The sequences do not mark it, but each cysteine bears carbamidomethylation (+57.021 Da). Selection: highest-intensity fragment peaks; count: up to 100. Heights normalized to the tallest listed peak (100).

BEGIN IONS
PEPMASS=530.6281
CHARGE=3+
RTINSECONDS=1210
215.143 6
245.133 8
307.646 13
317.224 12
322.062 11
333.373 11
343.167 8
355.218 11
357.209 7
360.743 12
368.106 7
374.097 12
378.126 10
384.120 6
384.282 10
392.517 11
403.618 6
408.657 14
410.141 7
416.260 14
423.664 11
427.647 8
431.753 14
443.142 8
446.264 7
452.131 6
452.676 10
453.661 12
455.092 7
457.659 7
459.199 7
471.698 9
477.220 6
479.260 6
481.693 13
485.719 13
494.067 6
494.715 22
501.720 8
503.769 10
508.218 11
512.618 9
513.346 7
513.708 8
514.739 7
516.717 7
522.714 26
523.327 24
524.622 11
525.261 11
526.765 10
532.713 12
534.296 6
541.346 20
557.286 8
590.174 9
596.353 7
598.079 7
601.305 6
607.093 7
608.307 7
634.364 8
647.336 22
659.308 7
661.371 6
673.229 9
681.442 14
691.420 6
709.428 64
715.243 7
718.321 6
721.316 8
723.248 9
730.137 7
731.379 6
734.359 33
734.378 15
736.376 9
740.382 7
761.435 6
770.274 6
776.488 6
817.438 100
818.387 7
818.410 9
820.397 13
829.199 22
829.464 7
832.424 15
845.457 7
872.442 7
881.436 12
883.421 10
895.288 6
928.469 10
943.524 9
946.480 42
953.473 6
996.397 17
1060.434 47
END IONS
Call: RLIASPAFSAEDKGK (confidence 90%)
Modified residues: none | Molecular formula: C70H116N20O22 | Explained intensity: 19% | Backbone bonds with an ion: 4 of 14 | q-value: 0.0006 | Taxon: Caulobacter vibrioides | Observed mass: 1588.862 Da | Order taken from the database: R1-S5, P6-A7, A10-K15
Peak identities:
y6 647.336
y7 734.359
y8 881.436
y10^2 525.261
b5 541.346
b7 709.428
b7^2 355.218
b9 943.524
b5-H2O 523.327
b7-H2O 691.420
a5 513.346
p-H2O^3 524.622

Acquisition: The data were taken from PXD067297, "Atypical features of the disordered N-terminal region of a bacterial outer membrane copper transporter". Source species: Caulobacter vibrioides NA1000. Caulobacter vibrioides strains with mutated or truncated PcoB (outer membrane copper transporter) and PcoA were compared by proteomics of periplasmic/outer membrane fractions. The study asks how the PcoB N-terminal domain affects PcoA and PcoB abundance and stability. Sample details: strain: NA1000; medium: PYE. Digestion of the proteins employed trypsin. The peptides were measured on timsTOF Pro.